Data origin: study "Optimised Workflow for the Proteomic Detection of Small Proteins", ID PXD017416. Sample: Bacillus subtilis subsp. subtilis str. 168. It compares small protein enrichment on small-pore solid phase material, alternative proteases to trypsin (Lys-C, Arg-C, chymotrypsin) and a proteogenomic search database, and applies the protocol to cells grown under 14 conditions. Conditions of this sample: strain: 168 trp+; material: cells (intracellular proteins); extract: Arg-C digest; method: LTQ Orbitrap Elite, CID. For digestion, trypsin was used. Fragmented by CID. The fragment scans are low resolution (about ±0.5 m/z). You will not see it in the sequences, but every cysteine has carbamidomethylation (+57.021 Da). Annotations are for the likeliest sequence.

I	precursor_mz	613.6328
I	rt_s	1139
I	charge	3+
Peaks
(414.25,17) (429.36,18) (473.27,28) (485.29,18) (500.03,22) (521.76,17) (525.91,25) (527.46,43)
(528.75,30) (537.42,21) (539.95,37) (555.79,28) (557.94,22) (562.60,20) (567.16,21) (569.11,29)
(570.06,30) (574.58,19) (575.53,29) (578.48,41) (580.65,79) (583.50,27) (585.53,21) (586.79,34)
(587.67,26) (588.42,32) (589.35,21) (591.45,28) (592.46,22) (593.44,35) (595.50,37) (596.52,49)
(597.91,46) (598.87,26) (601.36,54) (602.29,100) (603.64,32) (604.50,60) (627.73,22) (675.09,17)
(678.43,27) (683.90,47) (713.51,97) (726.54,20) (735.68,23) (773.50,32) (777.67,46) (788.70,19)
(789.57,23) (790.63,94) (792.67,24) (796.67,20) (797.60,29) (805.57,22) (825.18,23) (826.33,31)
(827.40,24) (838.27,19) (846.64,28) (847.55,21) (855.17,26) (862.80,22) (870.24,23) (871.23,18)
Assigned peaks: 414.25 [b3], 473.27 [y4], 485.29 [b4], 525.91 [y9++], 588.42 [y5], 597.91 [y11++], 683.90 [b12++], 713.51 [y13++], 773.50 [y7], 777.67 [y14++], 797.60 [b14++]
Best match: [Delta:H(2)C(2)]-VCKACGSYNGKDINVK
Est. probability: 85%
Error: -2.7 ppm
Explained intensity: 20%
Backbone bonds with an ion: 9 of 15
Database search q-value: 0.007
Species: Bacillus subtilis
Precursor neutral mass: 1837.877 Da
Stretches of unproven order: V1-C2, G6-S7, Y8-N9, G10-K11, I13-N14, V15-K16